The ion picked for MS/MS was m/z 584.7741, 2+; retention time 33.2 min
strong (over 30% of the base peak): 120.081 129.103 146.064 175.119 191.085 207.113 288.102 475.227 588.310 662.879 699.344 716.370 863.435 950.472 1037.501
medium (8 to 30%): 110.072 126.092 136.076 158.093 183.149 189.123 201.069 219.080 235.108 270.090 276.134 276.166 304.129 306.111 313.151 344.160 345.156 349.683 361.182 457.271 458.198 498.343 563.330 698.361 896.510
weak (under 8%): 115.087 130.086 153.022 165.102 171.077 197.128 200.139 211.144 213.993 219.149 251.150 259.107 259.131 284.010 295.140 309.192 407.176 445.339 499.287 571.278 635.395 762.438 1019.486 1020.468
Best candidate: MSSFQLNGER [confident]
Modifications: none; Matched intensity: 66%; Source protein: Mitogen-activated protein kinase kinase kinase kinase 3 (MAP4K3, Q8IVH8); Organism: Homo sapiens
Marked peaks:
* 175.119 = y1+ +R
* 361.182 = y3+ +GE
* 475.227 = y4+ +N
* 588.310 = y5+ +L
* 716.370 = y6+ +Q
* 863.435 = y7+ +F
* 950.472 = y8+ +S
* 1037.501 = y9+ +S
* 219.080 = b2+ +MS
* 306.111 = b3+ +S
* 158.093 = y1-NH3+
* 344.160 = y3-NH3+
* 458.198 = y4-NH3+
* 571.278 = y5-NH3+
* 698.361 = y6-H2O+
* 699.344 = y6-NH3+
* 349.683 = y6-H2O++
* 1019.486 = y9-H2O+
* 1020.468 = y9-NH3+
* 201.069 = b2-H2O+
* 288.102 = b3-H2O+
* 191.085 = a2+
* 207.113 = internal-SF-CO
* 235.108 = internal-SF
* 276.134 = internal-FQ
* 120.081 = imm(F)

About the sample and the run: The sample analysed here came from Homo sapiens. Fragmentation was carried out by HCD.